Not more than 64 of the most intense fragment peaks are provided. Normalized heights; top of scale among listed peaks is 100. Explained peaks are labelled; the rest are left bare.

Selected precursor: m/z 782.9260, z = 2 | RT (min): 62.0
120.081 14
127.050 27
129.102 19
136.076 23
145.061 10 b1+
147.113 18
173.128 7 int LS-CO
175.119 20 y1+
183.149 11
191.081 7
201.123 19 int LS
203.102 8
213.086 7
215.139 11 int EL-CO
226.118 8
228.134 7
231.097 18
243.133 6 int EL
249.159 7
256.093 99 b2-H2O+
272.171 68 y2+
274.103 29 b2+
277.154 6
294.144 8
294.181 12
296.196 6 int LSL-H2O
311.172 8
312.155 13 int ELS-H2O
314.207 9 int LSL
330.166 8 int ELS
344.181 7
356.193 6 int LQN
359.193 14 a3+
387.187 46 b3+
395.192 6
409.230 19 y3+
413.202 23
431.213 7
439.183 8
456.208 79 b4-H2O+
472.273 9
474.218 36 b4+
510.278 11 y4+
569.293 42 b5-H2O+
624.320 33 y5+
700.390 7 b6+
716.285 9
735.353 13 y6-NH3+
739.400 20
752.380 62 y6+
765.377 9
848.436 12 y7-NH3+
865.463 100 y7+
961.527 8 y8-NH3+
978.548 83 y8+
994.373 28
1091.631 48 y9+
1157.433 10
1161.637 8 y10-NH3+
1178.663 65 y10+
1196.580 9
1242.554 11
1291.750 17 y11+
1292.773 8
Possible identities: {"[Carbamyl]-TELSLLLQNTHPR": "firm, 99%"}
Modified residues: carbamylation on the N-terminus
Chemical formula: C67H113N21O22
Error: +0.3 ppm
Matched intensity: 73%
From protein: E3 ubiquitin-protein ligase RNF31 (RNF31, Q96EP0)
Protein positions: 158-170
Species: Homo sapiens

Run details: Species of origin: Homo sapiens. The enzyme used for digestion was trypsin. Fragmentation type: HCD.